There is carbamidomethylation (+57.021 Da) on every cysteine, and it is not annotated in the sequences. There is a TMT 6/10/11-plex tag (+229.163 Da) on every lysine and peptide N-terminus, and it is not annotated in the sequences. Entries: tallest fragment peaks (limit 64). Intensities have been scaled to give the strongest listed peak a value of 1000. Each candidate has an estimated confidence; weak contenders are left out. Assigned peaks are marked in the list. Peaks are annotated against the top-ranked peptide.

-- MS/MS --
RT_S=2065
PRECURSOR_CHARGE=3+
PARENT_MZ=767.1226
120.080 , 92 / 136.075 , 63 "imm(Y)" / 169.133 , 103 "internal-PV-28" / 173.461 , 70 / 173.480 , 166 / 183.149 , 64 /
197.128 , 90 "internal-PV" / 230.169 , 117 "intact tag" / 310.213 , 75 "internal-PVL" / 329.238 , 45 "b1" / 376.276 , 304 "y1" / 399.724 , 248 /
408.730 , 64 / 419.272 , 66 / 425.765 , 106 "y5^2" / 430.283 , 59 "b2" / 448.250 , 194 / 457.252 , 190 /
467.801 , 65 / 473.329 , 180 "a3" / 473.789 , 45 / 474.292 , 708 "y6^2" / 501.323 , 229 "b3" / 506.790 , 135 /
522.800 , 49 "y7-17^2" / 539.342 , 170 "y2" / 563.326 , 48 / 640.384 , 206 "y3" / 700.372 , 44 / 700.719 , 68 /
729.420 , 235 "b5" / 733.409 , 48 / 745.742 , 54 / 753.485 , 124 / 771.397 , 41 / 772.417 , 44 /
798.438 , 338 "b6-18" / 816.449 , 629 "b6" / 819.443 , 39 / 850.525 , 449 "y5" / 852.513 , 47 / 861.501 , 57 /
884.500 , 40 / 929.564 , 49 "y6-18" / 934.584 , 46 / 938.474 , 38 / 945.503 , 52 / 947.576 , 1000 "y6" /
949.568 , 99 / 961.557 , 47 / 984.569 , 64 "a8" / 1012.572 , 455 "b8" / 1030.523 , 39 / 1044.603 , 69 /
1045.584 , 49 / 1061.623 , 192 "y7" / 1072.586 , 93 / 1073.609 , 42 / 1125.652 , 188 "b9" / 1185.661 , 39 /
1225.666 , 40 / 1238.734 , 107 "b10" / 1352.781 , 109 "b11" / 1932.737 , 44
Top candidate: VTAPMSPVLLNPPLTYK (99%)
Molecular formula: C102[13C]8H181N21[15N]2O27S | Precursor mass error: +1.4 ppm | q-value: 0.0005 | Source protein: CHRD domain-containing protein (CHLRE_12g533100v5, A0A2K3D4Y5) | Taxon: Chlamydomonas reinhardtii | Order taken from the database: P4-M5, P7-V8, P13-L14

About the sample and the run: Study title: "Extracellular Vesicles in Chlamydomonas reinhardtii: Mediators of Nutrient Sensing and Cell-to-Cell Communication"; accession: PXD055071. The sample comes from Chlamydomonas reinhardtii. Sample conditions: material: extracellular vesicles from culture medium. Enzyme: trypsin. Fragment spectra were generated by HCD and measured on Orbitrap Fusion.